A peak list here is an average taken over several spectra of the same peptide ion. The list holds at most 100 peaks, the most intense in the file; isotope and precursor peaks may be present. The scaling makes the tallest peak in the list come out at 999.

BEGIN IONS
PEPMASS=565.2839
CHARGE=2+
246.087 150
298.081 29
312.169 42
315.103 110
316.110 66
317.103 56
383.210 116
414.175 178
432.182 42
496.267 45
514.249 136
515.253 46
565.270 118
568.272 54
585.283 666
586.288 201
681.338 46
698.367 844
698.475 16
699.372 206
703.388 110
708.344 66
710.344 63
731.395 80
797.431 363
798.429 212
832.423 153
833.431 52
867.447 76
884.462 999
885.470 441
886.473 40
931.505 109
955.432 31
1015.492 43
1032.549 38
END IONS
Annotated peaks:
- 312.169: y2 +HR
- 383.210: y3 +A
- 514.249: y4 +M
- 585.283: y5 +A
- 698.367: y6 +L
- 797.431: y7 +V
- 884.462: y8 +S
- 1015.492: y9 +M
- 246.087: b2 +NM
- 432.182: b4 +SV
- 955.432: b9
- 681.338: y6-NH3
- 867.447: y8-NH3
- 315.103: b3-H2O
- 414.175: b4-H2O
- 565.270: parent 2+
- 515.253: y4 isotope
- 586.288: y5 isotope
- 699.372: y6 isotope
- 798.429: y7 isotope
- 885.470: y8 isotope
- 886.473: y8 2nd isotope
Proposed sequence: NMSVLAMAHR - 99%
Modifications: none | Calculated mass: 1128.5532 Da | Explained intensity: 84% | Cleavages seen: 9 of 9 | Order not shown by the fragments: none

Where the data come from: Species of origin: Zea mays. Fragmentation by CID.